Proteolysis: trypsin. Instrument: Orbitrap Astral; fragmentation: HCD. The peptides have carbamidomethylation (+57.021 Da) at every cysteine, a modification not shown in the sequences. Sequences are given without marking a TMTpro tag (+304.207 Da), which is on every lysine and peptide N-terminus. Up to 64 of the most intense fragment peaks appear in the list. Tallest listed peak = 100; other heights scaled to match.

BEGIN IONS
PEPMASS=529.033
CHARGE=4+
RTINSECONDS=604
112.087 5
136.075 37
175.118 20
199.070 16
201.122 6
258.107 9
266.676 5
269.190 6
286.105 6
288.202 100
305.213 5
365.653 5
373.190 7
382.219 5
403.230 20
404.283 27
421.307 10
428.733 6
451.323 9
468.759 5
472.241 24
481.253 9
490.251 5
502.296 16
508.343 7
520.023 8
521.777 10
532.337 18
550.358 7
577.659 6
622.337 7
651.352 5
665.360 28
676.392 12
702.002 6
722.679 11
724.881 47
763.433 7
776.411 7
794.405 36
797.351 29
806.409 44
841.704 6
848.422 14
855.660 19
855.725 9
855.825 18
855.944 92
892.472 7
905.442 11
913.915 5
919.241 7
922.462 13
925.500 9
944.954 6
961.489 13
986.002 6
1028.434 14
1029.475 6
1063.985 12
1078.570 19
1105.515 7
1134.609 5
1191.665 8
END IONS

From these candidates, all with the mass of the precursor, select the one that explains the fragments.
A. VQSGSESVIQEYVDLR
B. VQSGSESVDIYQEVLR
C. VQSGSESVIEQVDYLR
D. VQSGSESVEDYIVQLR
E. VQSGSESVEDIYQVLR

Best fit: A

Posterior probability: 99%
Marked peaks:
175.12,y1
288.20,y2
403.23,y3
502.30,y4
665.36,y5
794.41,y6
922.46,y7
1134.61,y9
404.28,b1
532.34,b2
676.39,b4
763.43,b5
892.47,b6
1078.57,b8
1191.67,b9
905.44,y7-NH3
961.49,b7-H2O
258.11,internal QE
112.09,imm R-NH3
136.08,imm Y
305.21,cleaved tag